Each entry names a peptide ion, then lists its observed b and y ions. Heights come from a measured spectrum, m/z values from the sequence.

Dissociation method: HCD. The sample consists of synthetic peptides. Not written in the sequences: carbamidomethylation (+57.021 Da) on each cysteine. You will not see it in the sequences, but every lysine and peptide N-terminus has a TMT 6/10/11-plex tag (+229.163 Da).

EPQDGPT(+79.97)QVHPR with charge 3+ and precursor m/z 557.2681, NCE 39
136.59|30 y2++
175.12|539 y1+
205.12|90 y3++
272.17|939 y2+
359.21|999 b1+
409.23|480 y3+
456.27|230 b2+
508.30|400 y4+
584.32|290 b3+
636.36|250 y5+
699.35|649 b4+
756.37|539 b5+

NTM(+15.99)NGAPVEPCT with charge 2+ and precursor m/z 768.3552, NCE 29
280.10|220 y2+
344.21|10 b1+
377.15|999 y3+
445.26|20 b2+
506.19|40 y4+
592.30|20 b3+
702.31|140 y6+
706.34|30 b4+
763.36|50 b5+
834.40|519 b6+
1030.52|140 b8+
1159.56|470 b9+

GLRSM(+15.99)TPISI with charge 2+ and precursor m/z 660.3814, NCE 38
132.10|285 y1+
219.13|999 y2+
332.22|31 y3+
395.73|102 b5++
429.27|326 y4+
446.25|245 b6++
494.78|143 b7++
530.32|71 y5+
551.32|479 b8++
556.38|71 b3+
594.83|285 b9++
643.41|31 b4+
891.49|51 b6+
988.54|31 b7+
1101.63|255 b8+

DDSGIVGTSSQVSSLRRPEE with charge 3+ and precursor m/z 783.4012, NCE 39
148.06|30 y1+
343.68|10 y5++
345.20|260 b1+
374.16|140 y3+
400.22|20 y6++
443.74|20 y7++
460.22|400 b2+
530.26|150 y4+
536.79|30 y9++
547.26|130 b3+
600.82|20 y10++
604.28|939 b4+
644.34|50 y11++
686.36|20 y5+
687.85|20 y12++
717.36|999 b5+
738.38|10 y13++
766.89|60 y14++
799.44|20 y6+
816.43|360 b6+
872.96|20 y16++
873.45|210 b7+
886.47|20 y7+
901.47|50 y17++
909.97|30 b16++
944.99|190 y18++
973.51|30 y8+
974.50|70 b8+
1002.50|70 y19++
1061.53|30 b9+
1072.57|10 y9+
1148.56|20 b10+
1276.62|10 b11+
1532.77|20 y14+

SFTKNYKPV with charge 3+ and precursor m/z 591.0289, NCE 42
215.14|999 y2+
317.20|729 b1+
461.79|190 b4++
464.27|350 b2+
518.81|519 b5++
565.32|250 b3+
572.40|410 y3+
600.34|420 b6++
603.88|100 y6++
654.41|160 y7++
727.94|200 y8++
735.46|220 y4+
778.97|60 b7++
849.50|200 y5+
922.58|50 b4+
1036.62|120 b5+
1199.68|110 b6+

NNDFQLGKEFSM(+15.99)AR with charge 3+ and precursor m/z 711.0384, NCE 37
175.12|370 y1+
246.16|150 y2+
344.21|170 b1+
458.26|130 b2+
573.28|999 b3+
627.29|30 y5+
688.39|150 b8++
720.35|240 b4+
752.91|230 b9++
779.92|40 y11++
826.45|120 b10++
848.41|350 b5+
869.96|130 b11++
894.45|20 y13++
961.49|120 b6+
979.00|30 b13++
1018.52|60 b7+

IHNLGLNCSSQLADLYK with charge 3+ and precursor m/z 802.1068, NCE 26
343.25|130 b1+
376.28|460 y1+
382.73|100 b5++
439.28|50 b6++
480.31|80 b2+
496.30|190 b7++
539.34|699 y2+
576.31|190 b8++
594.36|90 b3+
619.83|150 b9++
652.42|300 y3+
663.35|190 b10++
707.44|100 b4+
727.37|799 b11++
767.45|709 y4+
783.92|659 b12++
819.44|250 b13++
838.49|999 y5+
876.95|519 b14++
933.49|130 b15++
951.57|330 y6+
991.59|140 b7+
1015.02|60 b16++
1079.63|60 y7+
1151.62|50 b8+
1166.66|70 y8+
1253.69|60 y9+

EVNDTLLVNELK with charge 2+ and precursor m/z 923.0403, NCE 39
359.21|999 b1+
376.28|779 y1+
458.28|330 b2+
489.36|460 y2+
572.32|160 b3+
618.40|160 y3+
687.35|709 b4+
732.45|370 y4+
788.40|360 b5+
831.51|240 y5+
901.48|450 b6+
944.60|170 y6+
1014.57|360 b7+
1057.68|60 y7+
1113.64|170 b8+
1158.73|120 y8+
1227.68|60 b9+
1273.76|30 y9+
1356.72|70 b10+
1387.80|40 y10+
1469.80|30 b11+
1486.87|30 y11+

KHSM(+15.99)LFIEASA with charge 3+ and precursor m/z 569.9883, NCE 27
177.09|420 y2+
248.12|60 y3+
362.75|10 b2++
377.17|10 y4+
406.26|10 b3++
479.78|50 b4++
536.32|250 b5++
609.86|729 b6++
666.40|539 b7++
730.92|999 b8++
766.44|549 b9++
809.96|40 b10++

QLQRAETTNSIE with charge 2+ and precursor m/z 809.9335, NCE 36
148.06|70 y1+
261.14|110 y2+
348.18|10 y3+
358.23|200 b1+
462.22|10 y4+
471.31|80 b2+
478.28|150 b6++
528.80|60 b7++
579.33|80 b8++
599.37|60 b3+
636.35|559 b9++
679.86|999 b10++
736.41|300 b11++
755.47|30 b4+
955.55|40 b6+
1020.50|20 y9+
1056.60|20 b7+
1148.55|20 y10+
1157.65|20 b8+
1261.64|50 y11+
1271.69|30 b9+
1358.72|40 b10+

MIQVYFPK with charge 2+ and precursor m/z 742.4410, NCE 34
361.21|480 b1+
376.28|110 y1+
473.33|999 y2+
474.29|290 b2+
602.35|320 b3+
620.40|220 y3+
701.42|240 b4+
783.46|200 y4+
864.49|170 b5+
882.53|80 y5+
1010.59|80 y6+
1011.55|160 b6+
1123.67|50 y7+

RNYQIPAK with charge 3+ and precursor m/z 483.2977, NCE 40
272.69|100 y3++
332.19|130 b3++
376.28|659 y1+
396.22|450 b4++
447.31|350 y2+
452.76|170 b5++
501.29|120 b6++
536.81|60 b7++
544.37|999 y3+
657.45|70 y4+
663.38|80 b3+
791.44|180 b4+
904.52|100 b5+
1072.61|50 b7+

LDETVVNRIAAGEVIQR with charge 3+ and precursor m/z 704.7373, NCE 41
175.12|999 y1+
303.18|160 y2+
343.25|270 b1+
416.26|130 y3+
458.28|719 b2+
515.33|320 y4+
556.83|30 y10++
578.83|120 b8++
587.32|629 b3+
613.85|10 y11++
635.37|40 b9++
663.39|30 y12++
670.89|40 b10++
688.37|969 b4+
701.39|200 y6+
706.41|50 b11++
712.92|30 y13++
734.92|190 b12++
763.44|60 y14++
772.43|230 y7+
787.44|619 b5+
799.44|390 b13++
827.97|70 y15++
843.47|490 y8+
848.98|30 b14++
885.48|30 y16++
886.51|280 b6+
956.55|290 y9+
969.55|30 b16++
1000.55|80 b7+
1325.76|20 y12+
1597.87|20 b13+